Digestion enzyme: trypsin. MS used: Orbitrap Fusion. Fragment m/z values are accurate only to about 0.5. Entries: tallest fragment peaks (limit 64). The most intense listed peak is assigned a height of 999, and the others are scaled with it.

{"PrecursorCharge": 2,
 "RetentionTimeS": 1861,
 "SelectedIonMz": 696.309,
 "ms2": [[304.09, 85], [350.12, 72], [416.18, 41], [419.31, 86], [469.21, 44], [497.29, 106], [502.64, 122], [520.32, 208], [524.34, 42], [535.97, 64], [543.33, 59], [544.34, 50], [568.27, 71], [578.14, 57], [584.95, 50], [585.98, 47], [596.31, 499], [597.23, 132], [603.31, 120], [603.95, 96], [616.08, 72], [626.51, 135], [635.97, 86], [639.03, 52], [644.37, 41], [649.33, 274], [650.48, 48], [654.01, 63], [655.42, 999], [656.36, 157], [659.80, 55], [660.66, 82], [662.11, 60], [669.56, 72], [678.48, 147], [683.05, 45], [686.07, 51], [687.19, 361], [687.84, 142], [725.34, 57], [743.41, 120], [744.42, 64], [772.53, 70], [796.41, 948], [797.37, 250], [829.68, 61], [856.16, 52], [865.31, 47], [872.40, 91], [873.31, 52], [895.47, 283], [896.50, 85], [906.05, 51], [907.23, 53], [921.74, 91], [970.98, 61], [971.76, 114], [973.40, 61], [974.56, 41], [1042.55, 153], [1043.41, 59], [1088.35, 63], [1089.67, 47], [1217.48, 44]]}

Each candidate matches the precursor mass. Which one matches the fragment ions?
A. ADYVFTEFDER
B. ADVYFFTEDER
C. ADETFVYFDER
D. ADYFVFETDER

Answer: D
The matched b and y ions number 11 for A, 11 for B, 7 for C and 17 for D.

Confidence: very high, 99%
Annotated peaks: 304.09 [y2], 350.12 [b3], 419.31 [y3], 469.21 [a4], 497.29 [b4], 520.32 [y4], 596.31 [b5], 597.23 [b5 iso1], 603.31 [y9 2+], 649.33 [y5], 650.48 [y5 iso1], 687.19 [p-H2O 2+], 725.34 [b6-H2O], 743.41 [b6], 744.42 [b6 iso1], 796.41 [y6], 797.37 [y6 iso1], 872.40 [b7], 873.31 [b7 iso1], 895.47 [y7], 896.50 [y7 iso1], 973.40 [b8], 974.56 [b8 iso1], 1042.55 [y8], 1043.41 [y8 iso1], 1217.48 [b10]